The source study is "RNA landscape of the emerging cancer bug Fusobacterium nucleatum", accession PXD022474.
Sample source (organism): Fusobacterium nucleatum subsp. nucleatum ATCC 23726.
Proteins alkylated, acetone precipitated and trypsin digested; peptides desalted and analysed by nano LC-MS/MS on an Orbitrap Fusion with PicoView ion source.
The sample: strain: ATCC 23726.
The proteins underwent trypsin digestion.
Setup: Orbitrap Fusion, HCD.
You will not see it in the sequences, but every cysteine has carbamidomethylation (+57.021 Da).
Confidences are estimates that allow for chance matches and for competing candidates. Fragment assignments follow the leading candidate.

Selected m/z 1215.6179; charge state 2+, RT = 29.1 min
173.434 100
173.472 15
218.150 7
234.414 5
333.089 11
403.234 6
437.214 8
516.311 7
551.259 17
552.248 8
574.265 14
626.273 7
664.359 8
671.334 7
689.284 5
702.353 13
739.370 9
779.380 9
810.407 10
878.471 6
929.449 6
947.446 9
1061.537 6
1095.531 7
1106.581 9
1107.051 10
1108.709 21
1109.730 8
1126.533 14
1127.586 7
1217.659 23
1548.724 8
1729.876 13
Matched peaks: 626.273: y5, 739.370: y6, 810.407: y7, 947.446: y8, 574.265: b5, 702.353: b6, 929.449: y8-H2O, 1126.533: b10-NH3
Candidate: KICGDKPLACNILHALNDYSK, 45%; KICGDKPLACNILHAINDYSK, 45%
Leucine and isoleucine cannot be told apart here.
Neutral mass: 2429.221 Da